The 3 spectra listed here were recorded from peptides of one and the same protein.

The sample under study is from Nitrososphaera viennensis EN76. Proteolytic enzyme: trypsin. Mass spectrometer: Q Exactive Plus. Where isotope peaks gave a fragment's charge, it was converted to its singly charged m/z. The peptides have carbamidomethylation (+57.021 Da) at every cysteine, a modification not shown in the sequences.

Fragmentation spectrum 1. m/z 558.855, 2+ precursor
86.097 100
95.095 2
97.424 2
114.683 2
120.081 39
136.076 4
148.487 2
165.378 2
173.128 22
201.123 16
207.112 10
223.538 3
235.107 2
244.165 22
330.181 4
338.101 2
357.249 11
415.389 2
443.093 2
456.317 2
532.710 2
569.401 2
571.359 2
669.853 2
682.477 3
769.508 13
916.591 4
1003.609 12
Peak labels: 86.097 [immonium L/I], 120.081 [immonium F], 244.165 [y(2)], 173.128 [a(2)], 201.123 [b(2)], 1003.609 [y(9)], 357.249 [y(3)], 207.112 [SF-CO internal], 330.181 [b(3)-H2O], 916.591 [y(8)], 235.107 [SF internal], 569.401 [y(5)], 456.317 [y(4)]
Plausible peptides: {"ISFSLIVLPK": 0.99}

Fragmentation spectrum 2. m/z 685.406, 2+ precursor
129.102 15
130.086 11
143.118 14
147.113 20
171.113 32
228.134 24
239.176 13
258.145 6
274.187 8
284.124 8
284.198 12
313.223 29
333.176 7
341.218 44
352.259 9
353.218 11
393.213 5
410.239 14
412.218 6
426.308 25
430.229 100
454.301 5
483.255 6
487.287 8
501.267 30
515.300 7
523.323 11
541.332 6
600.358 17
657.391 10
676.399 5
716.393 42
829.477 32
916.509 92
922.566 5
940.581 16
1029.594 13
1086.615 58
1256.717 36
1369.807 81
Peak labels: 430.229 [y(4)], 916.509 [y(9)], 1369.807 [precursor], 1086.615 [y(11)], 341.218 [b(4)], 716.393 [y(7)], 1256.717 [y(13)], 171.113 [b(2)], 829.477 [y(8)], 501.267 [y(5)], 313.223 [a(4)], 426.308 [a(5)], 228.134 [GLG internal], 147.113 [y(1)], 600.358 [y(12)(2+)], 940.581 [b(10)], 129.102 [y(1)-H2O], 143.118 [a(2)], 1029.594 [y(10)], 284.198 [b(3)], 130.086 [y(1)-NH3], 523.323 [b(6)-H2O], 284.124 [PGE internal], 515.300 [y(10)(2+)], 333.176 [y(3)], 483.255 [y(5)-H2O], 541.332 [b(6)], 258.145 [y(2)-H2O], 412.218 [y(4)-H2O], 922.566 [b(10)-H2O], 676.399 [precursor-H2O(2+)], 454.301 [b(5)]
Plausible peptides: {"IGLGLSLSKAPGEK": 0.99}

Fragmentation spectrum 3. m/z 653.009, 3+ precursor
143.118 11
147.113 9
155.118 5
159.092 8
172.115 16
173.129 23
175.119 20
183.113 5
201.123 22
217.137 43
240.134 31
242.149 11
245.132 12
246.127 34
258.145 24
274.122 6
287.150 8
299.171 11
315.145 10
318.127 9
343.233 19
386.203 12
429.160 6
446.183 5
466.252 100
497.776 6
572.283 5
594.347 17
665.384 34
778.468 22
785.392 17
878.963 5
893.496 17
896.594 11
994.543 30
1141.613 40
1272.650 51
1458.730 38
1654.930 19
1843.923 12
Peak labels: 466.252 [y(4)], 1272.650 [y(11)], 1141.613 [y(10)], 1458.730 [y(12)], 665.384 [y(6)], 240.134 [b(3)-H2O], 994.543 [y(9)], 258.145 [b(3)], 173.129 [a(2)], 778.468 [y(7)], 201.123 [b(2)], 175.119 [y(1)], 594.347 [y(5)], 785.392 [y(13)-NH3(2+)], 893.496 [y(8)], 386.203 [SGLQ internal], 1843.923 [y(16)], 299.171 [GLQ internal], 242.149 [LQ internal], 315.145 [QW internal], 318.127 [WM internal], 287.150 [QW-CO internal], 159.092 [immonium W], 497.776 [y(9)(2+)], 183.113 [b(2)-H2O], 446.183 [QWM internal]
Plausible peptides: {"ISGLQWMFTDIAKPGHR": 0.99}

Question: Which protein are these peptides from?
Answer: Putative CPISPR-associated protein (NVIE_017360, A0A060HKK0).

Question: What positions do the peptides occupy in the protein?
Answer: ISFSLIVLPK (191-200), ISGLQWMFTDIAKPGHR (281-297), IGLGLSLSKAPGEK (509-522).

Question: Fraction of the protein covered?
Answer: A total of 41 of 569 residues (7%).